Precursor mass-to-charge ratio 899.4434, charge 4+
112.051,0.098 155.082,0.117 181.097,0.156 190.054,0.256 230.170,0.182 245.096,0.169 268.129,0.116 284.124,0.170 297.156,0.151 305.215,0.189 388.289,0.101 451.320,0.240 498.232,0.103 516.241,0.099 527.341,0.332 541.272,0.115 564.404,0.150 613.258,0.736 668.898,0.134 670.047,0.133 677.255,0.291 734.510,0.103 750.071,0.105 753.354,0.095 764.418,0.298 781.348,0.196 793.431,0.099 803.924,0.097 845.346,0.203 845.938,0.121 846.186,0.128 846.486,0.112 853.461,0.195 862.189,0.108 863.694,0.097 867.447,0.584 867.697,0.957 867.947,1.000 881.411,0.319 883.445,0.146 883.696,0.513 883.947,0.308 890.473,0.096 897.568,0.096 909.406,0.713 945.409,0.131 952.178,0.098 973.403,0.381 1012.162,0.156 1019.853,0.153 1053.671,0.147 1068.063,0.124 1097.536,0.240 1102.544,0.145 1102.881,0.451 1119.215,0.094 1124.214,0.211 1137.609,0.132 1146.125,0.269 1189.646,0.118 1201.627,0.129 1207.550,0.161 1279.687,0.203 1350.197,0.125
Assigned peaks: 451.320 is y1; 564.404 is y2; 734.510 is y4; 897.568 is y5; 1053.671 is y6; 527.341 is y6^2; 668.898 is y9^2; 670.047 is y16^3; 1146.125 is y19^2; 764.418 is y19^3; 1189.646 is y20^2; 793.431 is y20^3; 190.054 is b1; 677.255 is b5; 845.346 is b7; 973.403 is b8; 1137.609 is y19-NH3^2; 498.232 is b4-CH4SO; 613.258 is b5-CH4SO; 781.348 is b7-CH4SO; 909.406 is b8-CH4SO; 945.409 is a8; 883.445 is p-CH4SO^4; 284.124 is internal DPA; 297.156 is internal PAQ; 305.215 is cleaved tag; 883.696 is p-CH4SO^4 M+1; 883.947 is p-CH4SO^4 M+2
Sequences that fit:
* [Acetyl]-M[Oxidation]ESRDPAQPM[Oxidation]SPGEATQSGARPADRYGLLK[TMTpro] [fairly high, 90%]
Elemental formula: C144[13C]7H245N43[15N]2O52S2; Calculated mass: 3593.7527 Da; Explained intensity: 47%; Bonds covered: 13 of 29; Protein: Myb-binding protein 1A (MYBBP1A, Q9BQG0); Observed mass: 3593.744 Da

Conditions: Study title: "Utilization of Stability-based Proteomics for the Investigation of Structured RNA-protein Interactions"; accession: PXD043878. This sample is of Homo sapiens origin. Conditions of this sample: strain: LNCaP; material: nuclear lysate. The digesting enzyme was trypsin. Instrument used: Orbitrap Exploris 480. Fragmentation used: HCD.